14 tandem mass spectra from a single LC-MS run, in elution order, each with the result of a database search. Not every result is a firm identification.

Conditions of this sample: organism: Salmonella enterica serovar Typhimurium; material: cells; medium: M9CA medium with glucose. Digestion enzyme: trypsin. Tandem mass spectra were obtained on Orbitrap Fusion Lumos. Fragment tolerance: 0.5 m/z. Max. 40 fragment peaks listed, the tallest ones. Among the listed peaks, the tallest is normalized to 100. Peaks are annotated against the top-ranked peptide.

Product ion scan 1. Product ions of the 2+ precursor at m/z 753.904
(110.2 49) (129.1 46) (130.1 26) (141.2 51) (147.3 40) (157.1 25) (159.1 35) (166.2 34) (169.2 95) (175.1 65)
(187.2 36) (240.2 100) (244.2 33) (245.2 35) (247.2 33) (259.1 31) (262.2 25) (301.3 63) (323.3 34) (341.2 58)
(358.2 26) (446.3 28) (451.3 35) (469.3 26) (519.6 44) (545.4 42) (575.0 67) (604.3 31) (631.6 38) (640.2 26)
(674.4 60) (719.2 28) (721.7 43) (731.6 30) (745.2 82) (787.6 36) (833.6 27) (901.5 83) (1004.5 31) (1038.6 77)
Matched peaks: y_1 +R (175.1); y_2 +S (262.2); y_4 +LA (446.3); y_5 +V (545.4); y_6 +E (674.4); y_7 +L (787.6); y_8 +N (901.5); y_9 +H (1038.6); b_2 +[Delta:H(2)C(2)]-AA (169.2); b_3 +A (240.2); b_4 +T (341.2); b_5 +Q (469.3); b_8 +HNL (833.6); y_1-18 (157.1); b_4-18 (323.3); a_2 (141.2); b_5-18 or y_8^2 (451.3); precursor-18^2 (745.2); immonium H (110.2)
Assignment: [Delta:H(2)C(2)]-AAATQHNLEVLASR (prob. 90%)
Modified residues: an acetaldehyde adduct on the N-terminus

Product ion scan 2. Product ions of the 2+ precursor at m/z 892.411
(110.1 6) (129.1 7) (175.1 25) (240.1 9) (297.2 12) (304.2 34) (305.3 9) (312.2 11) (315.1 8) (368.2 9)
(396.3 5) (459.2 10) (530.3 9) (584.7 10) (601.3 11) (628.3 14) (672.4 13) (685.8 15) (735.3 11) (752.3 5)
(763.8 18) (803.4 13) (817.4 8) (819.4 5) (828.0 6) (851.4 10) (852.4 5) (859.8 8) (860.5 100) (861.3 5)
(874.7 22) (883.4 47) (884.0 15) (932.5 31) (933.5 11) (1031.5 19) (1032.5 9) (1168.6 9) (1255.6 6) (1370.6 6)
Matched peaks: y_1 +R (175.1); y_2 +H (312.2); y_3 +F (459.2); y_4 +A (530.3); y_5 +A (601.3); y_6 +A (672.4); y_7 +M (803.4); y_8 +E (932.5); y_9 +V (1031.5); y_10 +H (1168.6); y_10^2 (584.7); y_11 +S (1255.6); y_12 +N[Deamidated] (1370.6); y_12^2 (685.8); y_14^2 +GV (763.8); y_15^2 +Q (828.0); b_3 +EQG (315.1); b_8 (852.4); b_2-18 (240.1); b_3-18 (297.2); b_4-18 (396.3); b_7-18 (735.3); precursor-18^2 (883.4); immonium H (110.1); y_8 iso1 (933.5); y_9 iso1 (1032.5)
Assignment: EQGVN[Deamidated]SHVEMAAAFHR (prob. 99%)
Modified residues: deamidation on N5

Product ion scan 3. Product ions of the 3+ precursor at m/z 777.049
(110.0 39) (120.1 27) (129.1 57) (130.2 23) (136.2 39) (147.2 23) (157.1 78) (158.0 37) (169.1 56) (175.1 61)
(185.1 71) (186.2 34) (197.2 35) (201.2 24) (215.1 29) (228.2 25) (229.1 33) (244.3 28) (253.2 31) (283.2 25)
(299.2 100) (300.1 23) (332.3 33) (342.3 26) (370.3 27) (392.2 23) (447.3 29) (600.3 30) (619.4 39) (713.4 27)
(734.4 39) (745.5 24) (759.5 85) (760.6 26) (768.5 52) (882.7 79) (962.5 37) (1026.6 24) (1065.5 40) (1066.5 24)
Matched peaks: y_1 +K (147.2); y_3 +GK (332.3); y_4 +D (447.3); y_6 +GD (619.4); y_7 +N[Deamidated] (734.4); y_10 +SMI (1065.5); y_14^2 (768.5); y_16^2 +PM (882.7); b_2 +AL (185.1); b_3 +N (299.2); b_4 +A (370.3); y_1-18 (129.1); a_2 (157.1); a_4 (342.3); immonium H (110.0); immonium Y (136.2); y_10 iso1 (1066.5)
Assignment: ALNAPVPMYAHVSMIN[Deamidated]GDDGKK (prob. 98%)
Modified residues: deamidation on N16

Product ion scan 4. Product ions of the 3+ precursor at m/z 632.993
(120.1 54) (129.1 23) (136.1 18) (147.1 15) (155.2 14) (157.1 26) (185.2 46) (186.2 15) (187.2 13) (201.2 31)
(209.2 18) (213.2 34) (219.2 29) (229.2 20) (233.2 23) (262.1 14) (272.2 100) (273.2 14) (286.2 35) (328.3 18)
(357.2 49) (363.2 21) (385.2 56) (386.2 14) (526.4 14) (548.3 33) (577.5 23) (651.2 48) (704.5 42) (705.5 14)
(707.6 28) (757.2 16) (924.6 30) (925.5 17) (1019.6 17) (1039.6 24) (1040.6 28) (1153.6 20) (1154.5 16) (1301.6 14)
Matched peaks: y_1 +K (147.1); y_3 +SE (363.2); y_4 +K[Carbamidomethyl] (548.3); y_6 +GV (704.5); y_8 +GY (924.6); y_9 +D (1039.6); y_10 +N (1153.6); y_10^2 (577.5); y_11^2 +F (651.2); y_12^2 +I (707.6); y_13^2 +V (757.2); b_2 +VG (157.1); b_3 +D (272.2); b_4 +I (385.2); a_4 (357.2); a_2 or y_1-18 (129.1); immonium F (120.1); immonium Y (136.1); b_4 iso1 (386.2); y_6 iso1 (705.5); y_8 iso1 (925.5); y_10 iso1 (1154.5)
Assignment: VGDIVIFNDGYGVK[Carbamidomethyl]SEK (prob. 90%)
Modified residues: carbamidomethylation on K14

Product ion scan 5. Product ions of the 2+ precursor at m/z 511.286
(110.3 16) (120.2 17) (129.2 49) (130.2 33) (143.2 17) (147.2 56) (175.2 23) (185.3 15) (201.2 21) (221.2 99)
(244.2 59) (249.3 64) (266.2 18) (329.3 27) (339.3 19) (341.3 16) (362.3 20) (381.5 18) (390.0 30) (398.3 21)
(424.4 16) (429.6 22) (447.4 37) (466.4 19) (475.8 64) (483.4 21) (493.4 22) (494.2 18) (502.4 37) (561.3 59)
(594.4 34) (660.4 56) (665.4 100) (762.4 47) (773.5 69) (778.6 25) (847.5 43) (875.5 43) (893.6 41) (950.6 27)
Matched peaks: no assignments
Assignment: no reliable match

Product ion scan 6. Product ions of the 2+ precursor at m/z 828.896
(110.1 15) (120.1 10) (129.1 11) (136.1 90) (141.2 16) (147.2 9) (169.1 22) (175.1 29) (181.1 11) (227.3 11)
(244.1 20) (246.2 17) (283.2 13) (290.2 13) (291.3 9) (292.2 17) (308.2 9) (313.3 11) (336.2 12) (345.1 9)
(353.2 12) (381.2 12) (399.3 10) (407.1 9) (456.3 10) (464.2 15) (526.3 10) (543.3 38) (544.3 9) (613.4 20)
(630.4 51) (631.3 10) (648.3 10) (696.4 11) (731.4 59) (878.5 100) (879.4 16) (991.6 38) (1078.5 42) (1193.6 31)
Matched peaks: y_1 +R (175.1); y_2 +A (246.2); y_3 +V (345.1); y_5 +PT (543.3); y_6 +S (630.4); y_7 +T (731.4); y_8 +F (878.5); y_9 +L (991.6); y_10 +S (1078.5); y_11 +D (1193.6); b_3 +N[Deamidated]GY (336.2); b_4 +Q (464.2); y_5-17 (526.3); y_6-17 (613.4); b_6-18 (648.3); a_3 (308.2); immonium F (120.1); immonium Y (136.1); y_5 iso1 (544.3); y_6 iso1 (631.3); y_8 iso1 (879.4)
Assignment: N[Deamidated]GYQDSLFTSPTVAR (prob. 90%)
Modified residues: deamidation on N1

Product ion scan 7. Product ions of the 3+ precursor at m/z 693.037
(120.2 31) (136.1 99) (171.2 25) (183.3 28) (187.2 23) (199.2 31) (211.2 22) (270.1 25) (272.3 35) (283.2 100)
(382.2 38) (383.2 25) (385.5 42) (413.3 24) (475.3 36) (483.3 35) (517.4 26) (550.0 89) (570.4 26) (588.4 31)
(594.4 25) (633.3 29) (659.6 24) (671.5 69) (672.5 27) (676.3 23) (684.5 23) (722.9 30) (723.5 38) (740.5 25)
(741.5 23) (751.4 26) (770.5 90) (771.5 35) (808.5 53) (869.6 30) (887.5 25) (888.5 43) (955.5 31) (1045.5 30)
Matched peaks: y_2 +PR (272.3); y_4 +K[Carbamidomethyl]I (570.4); y_5 +T (671.5); y_6 +V (770.5); y_7 +V (869.6); y_12^2 (722.9); y_17^3 (659.6); b_2 +TP (199.2); b_3 +A (270.1); b_6 +SFE (633.3); b_10 (1045.5); a_2 (171.2); immonium F (120.2); immonium Y (136.1); y_5 iso1 (672.5); y_6 iso1 (771.5)
Assignment: TPASFEPSIDYVVTK[Carbamidomethyl]IPR (prob. 75%)

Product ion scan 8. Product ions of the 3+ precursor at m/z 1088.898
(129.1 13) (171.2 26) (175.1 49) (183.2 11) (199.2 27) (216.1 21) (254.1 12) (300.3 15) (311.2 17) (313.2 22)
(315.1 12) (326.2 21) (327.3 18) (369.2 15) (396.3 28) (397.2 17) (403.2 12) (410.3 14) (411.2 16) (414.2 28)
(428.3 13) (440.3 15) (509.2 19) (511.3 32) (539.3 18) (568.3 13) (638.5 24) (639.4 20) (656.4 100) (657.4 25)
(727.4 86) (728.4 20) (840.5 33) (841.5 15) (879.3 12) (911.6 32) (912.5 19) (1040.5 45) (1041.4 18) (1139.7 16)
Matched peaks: y_1 +R (175.1); y_3 +ID (403.2); y_6 +PGV (656.4); y_7 +A (727.4); y_8 +I (840.5); y_9 +A (911.6); y_10 +E (1040.5); y_11 +V (1139.7); b_2 +VV (199.2); b_3 +N (313.2); b_4 +T (414.2); b_4-18 (396.3); b_5-18 (509.2); a_2 (171.2); b_7-17 or y_6-18 (638.5); y_6 iso1 (657.4); y_7 iso1 (728.4); y_8 iso1 (841.5); y_9 iso1 (912.5); y_10 iso1 (1041.4)
Assignment: VVNTLGAPIDGKGPVDN[Deamidated]DGFSAVEAIAPGVIDR (prob. 45%); else VVNTLGAPIDGKGPVDNDGFSAVEAIAPGVIDR selected as M+1 (prob. 30%)
The 1 Da shift has two readings: isotope or deamidation.

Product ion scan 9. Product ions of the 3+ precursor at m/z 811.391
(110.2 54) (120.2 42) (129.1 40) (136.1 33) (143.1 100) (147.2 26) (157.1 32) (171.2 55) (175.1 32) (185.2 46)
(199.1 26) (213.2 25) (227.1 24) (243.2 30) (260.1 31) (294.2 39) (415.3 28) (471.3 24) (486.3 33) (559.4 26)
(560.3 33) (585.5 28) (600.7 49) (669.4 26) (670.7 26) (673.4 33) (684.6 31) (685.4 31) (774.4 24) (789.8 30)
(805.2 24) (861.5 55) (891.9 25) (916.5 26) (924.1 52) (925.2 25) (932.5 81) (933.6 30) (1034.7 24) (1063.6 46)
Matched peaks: y_1 +R (175.1); y_5 (560.3); y_6 +L (673.4); y_7 +T (774.4); y_8 +S (861.5); y_9 +A (932.5); y_10 +M (1063.6); y_11^2 +H (600.7); y_16^2 (924.1); b_2 +AV (171.2); b_4 +ED (415.3); b_5 +A (486.3); b_6 +V (585.5); y_1-18 (157.1); y_4-18 (471.3); a_2 (143.1); precursor-18^3 (805.2); immonium H (110.2); y_9 iso1 (933.6)
Assignment: AVEDAVKEM[Oxidation]LEHMASTLAQGER selected as M+1 (prob. 99%)
Modified residues: oxidation on M9

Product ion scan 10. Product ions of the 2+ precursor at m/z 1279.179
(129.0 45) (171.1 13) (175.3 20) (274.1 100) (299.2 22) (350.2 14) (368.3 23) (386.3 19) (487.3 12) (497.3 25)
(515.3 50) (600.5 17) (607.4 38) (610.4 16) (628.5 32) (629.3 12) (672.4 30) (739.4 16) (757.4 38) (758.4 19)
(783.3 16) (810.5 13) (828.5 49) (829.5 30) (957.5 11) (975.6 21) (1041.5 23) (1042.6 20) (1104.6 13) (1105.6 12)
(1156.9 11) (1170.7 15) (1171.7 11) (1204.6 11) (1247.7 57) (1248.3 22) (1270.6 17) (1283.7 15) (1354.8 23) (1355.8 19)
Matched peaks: y_6 (672.4); y_9 +NVR (1041.5); y_10 +E (1170.7); y_11 +L (1283.7); y_12 +A (1354.8); b_2 +[Delta:H(2)C(2)]-SG (171.1); b_3 +K (299.2); b_4 +S (386.3); b_5 +E (515.3); b_6 +L (628.5); b_7 +E (757.4); b_9 +AF (975.6); b_10 +E (1104.6); b_21^2 (1156.9); y_1-18 (129.0); b_4-18 (368.3); b_5-18 (497.3); b_6-18 (610.4); b_7-18 (739.4); b_9-18 (957.5); a_5 (487.3); y_7-18 or b_8-18 (810.5); b_8 or y_7 (828.5); b_6 iso1 (629.3); b_7 iso1 (758.4); y_10 iso1 (1171.7); y_12 iso1 (1355.8)
Assignment: [Delta:H(2)C(2)]-SGKSELEAFEVALENVRPTVEVK (prob. 85%)
Modified residues: an acetaldehyde adduct on the N-terminus

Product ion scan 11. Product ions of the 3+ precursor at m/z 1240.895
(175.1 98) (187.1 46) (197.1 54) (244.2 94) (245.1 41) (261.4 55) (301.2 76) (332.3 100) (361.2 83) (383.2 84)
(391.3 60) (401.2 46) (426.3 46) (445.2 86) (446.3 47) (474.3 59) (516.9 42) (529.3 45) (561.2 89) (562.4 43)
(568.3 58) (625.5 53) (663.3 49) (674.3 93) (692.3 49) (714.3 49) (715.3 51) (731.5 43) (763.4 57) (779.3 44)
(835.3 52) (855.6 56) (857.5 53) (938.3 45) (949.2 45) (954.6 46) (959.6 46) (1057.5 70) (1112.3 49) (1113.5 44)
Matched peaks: y_1 +R (175.1); y_3 +GE (361.2); y_4 +I (474.3); y_5 +S (561.2); y_6 +M (692.3); y_7 +A (763.4); b_2 +DQ (244.2); b_9 (1057.5); y_5 iso1 (562.4)
Assignment: DQM[Oxidation]VGPWQVPVAN[Deamidated]C[Carbamidomethyl]AVTTASLDSYYGEAMSIGER selected as M+1 (prob. 40%); else DQM[Oxidation]VGPWQVPVADC[Carbamidomethyl]AVTTASLDSYYGEAMSIGER selected as M+1 (prob. 30%); else DQM[Oxidation]VGPWQVPVANC[Carbamidomethyl]AVTTASLDSYYGEAMSIGER selected as M+2 (prob. 10%)

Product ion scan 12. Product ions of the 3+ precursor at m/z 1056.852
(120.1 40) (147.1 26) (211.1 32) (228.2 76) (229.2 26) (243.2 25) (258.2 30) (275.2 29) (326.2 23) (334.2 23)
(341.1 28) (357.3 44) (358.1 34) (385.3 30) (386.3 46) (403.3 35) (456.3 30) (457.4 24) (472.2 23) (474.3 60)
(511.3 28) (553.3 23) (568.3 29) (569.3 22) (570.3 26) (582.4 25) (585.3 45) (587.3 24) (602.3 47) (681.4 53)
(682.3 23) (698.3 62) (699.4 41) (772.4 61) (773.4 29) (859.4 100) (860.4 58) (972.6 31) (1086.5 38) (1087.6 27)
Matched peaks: y_1 +K (147.1); y_2 +Q (275.2); y_3 +Q (403.3); y_4 +A (474.3); y_5 +Q (602.3); y_7 +GL (772.4); y_8 +S (859.4); y_9 +L (972.6); y_10 +N (1086.5); b_2 +VQ (228.2); b_3 +L (341.1); b_4 +D (456.3); b_5 +N (570.3); b_6 +Q (698.3); y_2-17 (258.2); b_2-17 (211.1); b_5-17 (553.3); b_6-17 (681.4); immonium F (120.1); b_6-17 iso1 (682.3); y_7 iso1 (773.4); y_8 iso1 (860.4); y_10 iso1 (1087.6)
Assignment: VQLDNQPIDFTSFM[Oxidation]ADLENLSGLQAQQK selected as M+2 (prob. 98%)
Modified residues: oxidation on M14

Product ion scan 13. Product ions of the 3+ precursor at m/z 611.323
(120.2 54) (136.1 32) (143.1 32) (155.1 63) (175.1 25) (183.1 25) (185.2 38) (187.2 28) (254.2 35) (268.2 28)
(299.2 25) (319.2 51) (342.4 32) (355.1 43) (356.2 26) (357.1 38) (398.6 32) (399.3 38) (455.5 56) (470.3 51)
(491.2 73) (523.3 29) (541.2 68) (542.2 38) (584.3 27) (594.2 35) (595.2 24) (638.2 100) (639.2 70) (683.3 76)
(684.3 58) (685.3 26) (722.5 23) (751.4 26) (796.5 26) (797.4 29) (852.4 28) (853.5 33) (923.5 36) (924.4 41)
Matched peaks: y_1 +R (175.1); y_3 +SG (319.2); y_5 +GD (491.2); y_6 +F (638.2); y_7 +L (751.4); y_8 +T (852.4); y_9 +A (923.5); b_2 +[Delta:H(2)C(2)]-AG (155.1); b_3 +V (254.2); b_4 +T (355.1); b_5 +D (470.3); b_6 +A (541.2); b_8 +AA (683.3); b_9 +L (796.5); b_9^2 (398.6); b_10^2 +L (455.5); b_6-18 (523.3); b_7-18 (594.2); a_7 (584.3); immonium F (120.2)
Assignment: [Delta:H(2)C(2)]-AGVTDAAALLATLFGDSGR (prob. 90%)
Modified residues: an acetaldehyde adduct on the N-terminus

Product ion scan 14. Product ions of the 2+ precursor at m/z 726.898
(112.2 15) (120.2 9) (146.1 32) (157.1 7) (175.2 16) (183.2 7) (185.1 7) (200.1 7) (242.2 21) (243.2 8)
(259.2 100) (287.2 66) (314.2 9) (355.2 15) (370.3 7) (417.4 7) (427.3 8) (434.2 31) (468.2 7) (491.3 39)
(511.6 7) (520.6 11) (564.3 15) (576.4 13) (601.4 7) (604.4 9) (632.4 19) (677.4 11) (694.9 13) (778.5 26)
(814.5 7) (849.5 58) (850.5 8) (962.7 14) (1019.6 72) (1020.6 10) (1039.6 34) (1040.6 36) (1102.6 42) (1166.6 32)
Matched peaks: y_1 +R (175.2); y_3 +LE (417.4); y_4 +F (564.3); y_5 +I (677.4); y_6 +T (778.5); y_7 +A (849.5); y_8 +L (962.7); y_9 +G (1019.6); y_10 +M[Oxidation] (1166.6); b_2 +[Delta:H(2)C(2)]-IF (287.2); b_3 +M[Oxidation] (434.2); b_4 +G (491.3); b_5 +L (604.4); y_1-18 (157.1); a_1 (112.2); a_2 (259.2); a_5 (576.4); immonium F (120.2); y_7 iso1 (850.5); y_9 iso1 (1020.6)
Assignment: [Delta:H(2)C(2)]-IFM[Oxidation]GLATIFLER (prob. 85%)
Modified residues: an acetaldehyde adduct on the N-terminus and oxidation on M3